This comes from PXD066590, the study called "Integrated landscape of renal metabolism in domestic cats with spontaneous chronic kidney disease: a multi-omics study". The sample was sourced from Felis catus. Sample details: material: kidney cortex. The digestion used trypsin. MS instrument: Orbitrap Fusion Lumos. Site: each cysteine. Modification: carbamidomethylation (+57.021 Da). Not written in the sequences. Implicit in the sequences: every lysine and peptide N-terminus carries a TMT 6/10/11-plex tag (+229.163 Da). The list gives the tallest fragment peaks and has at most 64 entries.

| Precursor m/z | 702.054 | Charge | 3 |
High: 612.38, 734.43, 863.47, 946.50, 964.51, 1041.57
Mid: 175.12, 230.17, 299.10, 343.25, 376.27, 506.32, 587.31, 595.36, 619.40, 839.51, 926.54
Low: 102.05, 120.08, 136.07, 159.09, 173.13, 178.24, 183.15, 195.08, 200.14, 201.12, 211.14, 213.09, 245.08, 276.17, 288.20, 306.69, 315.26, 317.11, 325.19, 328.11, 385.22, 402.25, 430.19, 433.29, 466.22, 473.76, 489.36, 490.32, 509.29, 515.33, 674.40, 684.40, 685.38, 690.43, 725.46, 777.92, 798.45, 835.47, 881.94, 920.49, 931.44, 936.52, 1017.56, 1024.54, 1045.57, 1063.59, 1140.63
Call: LYIDETVN[Deamidated]SNIPINLR
Match confidence: high
Alternative assignments: none found
Explained intensity: 82% | Bond coverage: 15 of 15 | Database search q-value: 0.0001 | Protein: Fibrinogen beta chain (FGB, A0ABI7Z0Z5) | Protein positions: 221-236 | Protein's organism: Felis catus
Explained peaks:
175.12 → y1
288.20 → y2
402.25 → y3
515.33 → y4
612.38 → y5
306.69 → y5^2
725.46 → y6
839.51 → y7
926.54 → y8
1041.57 → y9
1140.63 → y10
343.25 → b1
506.32 → b2
619.40 → b3
734.43 → b4
863.47 → b5
964.51 → b6
1063.59 → b7
385.22 → y3-17
595.36 → y5-17
1024.54 → y9-17
946.50 → b6-18
1045.57 → b7-18
315.26 → a1
835.47 → a5
936.52 → a6
173.13 → int TV-28
183.15 → int IP-28
201.12 → int TV
211.14 → int IP
245.08 → int DE
299.10 → int N[Deamidated]SN-18
317.11 → int N[Deamidated]SN
325.19 → int NIP
430.19 → int N[Deamidated]SNI
102.05 → E immonium
136.07 → Y immonium
230.17 → cleaved tag